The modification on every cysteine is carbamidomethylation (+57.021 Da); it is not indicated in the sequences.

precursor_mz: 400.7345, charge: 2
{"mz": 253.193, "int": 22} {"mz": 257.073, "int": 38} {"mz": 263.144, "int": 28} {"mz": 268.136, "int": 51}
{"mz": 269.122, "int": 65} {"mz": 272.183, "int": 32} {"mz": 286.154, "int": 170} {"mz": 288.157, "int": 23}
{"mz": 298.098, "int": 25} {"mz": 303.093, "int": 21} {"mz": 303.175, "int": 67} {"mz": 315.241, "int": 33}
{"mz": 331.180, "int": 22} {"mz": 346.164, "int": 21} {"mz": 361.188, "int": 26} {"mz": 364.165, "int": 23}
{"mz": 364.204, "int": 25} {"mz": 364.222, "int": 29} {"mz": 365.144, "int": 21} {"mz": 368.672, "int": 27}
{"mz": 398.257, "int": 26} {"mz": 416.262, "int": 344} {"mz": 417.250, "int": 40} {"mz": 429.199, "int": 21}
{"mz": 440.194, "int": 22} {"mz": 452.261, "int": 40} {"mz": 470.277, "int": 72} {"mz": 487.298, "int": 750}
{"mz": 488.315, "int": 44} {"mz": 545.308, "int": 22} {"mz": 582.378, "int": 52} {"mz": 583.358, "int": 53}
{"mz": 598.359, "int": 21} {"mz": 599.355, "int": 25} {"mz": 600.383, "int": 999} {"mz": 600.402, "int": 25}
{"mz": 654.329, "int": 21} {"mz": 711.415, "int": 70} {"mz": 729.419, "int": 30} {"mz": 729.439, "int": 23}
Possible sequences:
* AELALQR (confidence 0.99)
Mods: none; Elemental formula: C34H61N11O11; Calculated mass: 799.4552 Da; Precursor mass error: -0.9 ppm; Share of listed intensity explained: 74%; Backbone bonds with an ion: 5 of 6; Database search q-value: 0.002; Protein match: protein O-GlcNAc transferase (CCNA_01164, A0A0H3C799); Residues: 152-158; Organism: Caulobacter vibrioides
Identified fragments: y_2-NH3 (286.154) | y_2 (303.175) | y_3 (416.262) | y_4-NH3 (470.277) | y_4 (487.298) | y_5-NH3 (583.358) | y_5 (600.383) | y_6-H2O (711.415) | y_6 (729.419)

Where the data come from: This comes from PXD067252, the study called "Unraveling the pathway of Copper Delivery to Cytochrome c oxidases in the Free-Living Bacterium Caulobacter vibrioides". Sample species: Caulobacter vibrioides NA1000. Recorded for this sample: strain: NA1000; material: whole cells. Proteins were digested with trypsin. Mass spectrometer used: timsTOF Pro.